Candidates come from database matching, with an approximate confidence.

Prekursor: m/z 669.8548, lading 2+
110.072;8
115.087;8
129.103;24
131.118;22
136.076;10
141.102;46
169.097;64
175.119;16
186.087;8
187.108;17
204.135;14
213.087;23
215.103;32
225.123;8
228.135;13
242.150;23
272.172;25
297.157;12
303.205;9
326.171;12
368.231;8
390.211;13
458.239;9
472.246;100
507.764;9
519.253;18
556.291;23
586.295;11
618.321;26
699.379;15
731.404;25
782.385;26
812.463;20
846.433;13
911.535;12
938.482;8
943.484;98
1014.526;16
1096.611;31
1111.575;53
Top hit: AGVPAPDIVESGAR (prob. 0.99)
Modifications: none; Mass error: +0.8 ppm; Source protein: Phosphotransferase (MXAN_1290, Q1DCS6); Protein positions: 250-263; Measured neutral mass: 1337.695 Da; Residues the ladder does not order: A1-V3, S11-A13
Peak annotations: 472.246 y9^2, 943.484 y9, 169.097 internal PA, 1111.575 y11, 141.102 internal PA-28, 618.321 y6, 731.404 y7, 213.087 internal PD, 556.291 y11^2, 519.253 y5, 175.119 y1, 1014.526 y10, 846.433 y8, 390.211 y4, 228.135 b3, 326.171 internal PDI, 507.764 y10^2
Another precursor seems to contribute: LQGQVLLQGEPR (2+, m/z 669.38): 242.150 b2, 272.172 y2, 458.239 y4, 586.295 y5, 699.379 y6, 812.463 y7, 911.535 y8, 1096.611 y10

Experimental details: Derived from Myxococcus xanthus DK 1622. Sample conditions: strain: DK1622 derivative. Digestion: trypsin. Instrument | Q Exactive.